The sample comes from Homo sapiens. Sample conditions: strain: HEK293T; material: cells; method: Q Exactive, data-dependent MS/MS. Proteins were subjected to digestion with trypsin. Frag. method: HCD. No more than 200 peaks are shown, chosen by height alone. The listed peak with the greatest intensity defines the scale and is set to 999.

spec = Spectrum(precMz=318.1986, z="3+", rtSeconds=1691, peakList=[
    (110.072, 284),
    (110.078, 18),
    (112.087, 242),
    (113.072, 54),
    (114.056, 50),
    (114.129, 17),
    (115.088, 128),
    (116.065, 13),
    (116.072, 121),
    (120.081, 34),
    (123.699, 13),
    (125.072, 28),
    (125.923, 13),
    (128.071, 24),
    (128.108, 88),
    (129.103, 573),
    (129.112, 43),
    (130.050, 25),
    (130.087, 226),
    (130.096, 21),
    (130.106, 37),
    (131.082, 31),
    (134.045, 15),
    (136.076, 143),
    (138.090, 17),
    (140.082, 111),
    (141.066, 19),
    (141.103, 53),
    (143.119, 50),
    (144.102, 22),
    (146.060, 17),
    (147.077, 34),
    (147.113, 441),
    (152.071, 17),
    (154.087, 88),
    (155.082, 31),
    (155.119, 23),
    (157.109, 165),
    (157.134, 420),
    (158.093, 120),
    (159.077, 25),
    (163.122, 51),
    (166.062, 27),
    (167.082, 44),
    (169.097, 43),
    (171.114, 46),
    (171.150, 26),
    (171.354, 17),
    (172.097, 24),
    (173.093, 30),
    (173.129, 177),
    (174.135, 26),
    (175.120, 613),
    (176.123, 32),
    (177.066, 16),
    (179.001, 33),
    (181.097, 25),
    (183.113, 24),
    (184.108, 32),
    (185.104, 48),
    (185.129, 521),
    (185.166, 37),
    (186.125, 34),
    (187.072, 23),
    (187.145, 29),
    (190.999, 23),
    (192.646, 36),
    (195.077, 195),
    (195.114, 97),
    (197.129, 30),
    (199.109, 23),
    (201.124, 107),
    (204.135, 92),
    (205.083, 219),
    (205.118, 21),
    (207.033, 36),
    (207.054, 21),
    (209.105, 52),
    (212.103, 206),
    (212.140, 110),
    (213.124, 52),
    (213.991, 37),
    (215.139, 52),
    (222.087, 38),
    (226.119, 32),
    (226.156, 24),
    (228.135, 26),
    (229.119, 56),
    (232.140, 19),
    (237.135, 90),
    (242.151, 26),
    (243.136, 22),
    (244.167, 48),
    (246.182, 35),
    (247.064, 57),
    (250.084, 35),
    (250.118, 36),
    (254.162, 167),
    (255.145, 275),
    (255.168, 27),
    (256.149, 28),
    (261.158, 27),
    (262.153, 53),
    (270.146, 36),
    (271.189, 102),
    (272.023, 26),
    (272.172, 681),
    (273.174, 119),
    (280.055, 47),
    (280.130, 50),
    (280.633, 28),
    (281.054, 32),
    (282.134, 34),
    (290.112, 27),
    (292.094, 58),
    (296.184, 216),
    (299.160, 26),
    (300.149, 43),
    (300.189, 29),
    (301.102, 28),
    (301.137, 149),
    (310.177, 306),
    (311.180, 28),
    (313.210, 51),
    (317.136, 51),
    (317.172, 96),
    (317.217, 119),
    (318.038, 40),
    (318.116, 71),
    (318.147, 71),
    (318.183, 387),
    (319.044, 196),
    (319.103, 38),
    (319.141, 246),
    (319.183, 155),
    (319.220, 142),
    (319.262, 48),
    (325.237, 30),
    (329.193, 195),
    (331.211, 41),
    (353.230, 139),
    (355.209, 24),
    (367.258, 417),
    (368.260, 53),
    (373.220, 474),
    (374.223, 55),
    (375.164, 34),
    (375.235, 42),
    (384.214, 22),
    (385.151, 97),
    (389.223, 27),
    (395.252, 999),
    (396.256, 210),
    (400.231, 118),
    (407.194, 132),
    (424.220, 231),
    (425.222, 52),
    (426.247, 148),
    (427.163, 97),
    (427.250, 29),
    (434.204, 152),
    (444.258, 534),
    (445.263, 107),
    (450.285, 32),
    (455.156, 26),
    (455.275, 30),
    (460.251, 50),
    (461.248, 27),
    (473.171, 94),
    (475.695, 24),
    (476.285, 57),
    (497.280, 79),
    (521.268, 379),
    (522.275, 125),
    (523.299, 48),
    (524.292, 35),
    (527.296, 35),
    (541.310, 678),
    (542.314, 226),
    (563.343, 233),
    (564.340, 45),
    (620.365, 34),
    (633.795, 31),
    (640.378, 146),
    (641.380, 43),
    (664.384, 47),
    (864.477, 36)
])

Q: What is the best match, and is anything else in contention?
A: RRVPATPR [secure, 99%]

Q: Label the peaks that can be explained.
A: 395.252: b(3)-NH3; 272.172: y(2); 541.310: y(5); 175.120: y(1); 444.258: y(4); 373.220: y(3); 255.145: y(2)-NH3; 112.087: imm(R-NH3); 563.343: b(5)-NH3; 542.314: y(5) 13C; 296.184: b(2)-NH3; 396.256: b(3)-NH3 13C; 254.162: y(2)-H2O; 157.109: b(2)++; 426.247: y(4)-H2O; 640.378: y(6); 353.230: internal-RVP; 158.093: y(1)-NH3; 273.174: y(2) 13C; 445.263: y(4) 13C; 374.223: y(3) 13C; 262.153: y(5)-H2O++; 313.210: b(2); 523.299: y(5)-H2O; 664.384: b(6)-NH3; 641.380: y(6) 13C; 270.146: internal-PAT; 176.123: y(1) 13C; 427.250: y(4)-H2O 13C; 256.149: y(2)-NH3 13C; 255.168: y(2)-H2O 13C; 355.209: y(3)-H2O

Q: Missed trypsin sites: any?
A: The count is 2, after R1 and R2.

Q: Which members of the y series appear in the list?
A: y1, y2, y3, y4, y5 and y6.

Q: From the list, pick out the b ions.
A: b2.

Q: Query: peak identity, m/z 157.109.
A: m/z 157.109 = b(2)++; the first 2 residues (RR), charge 2+.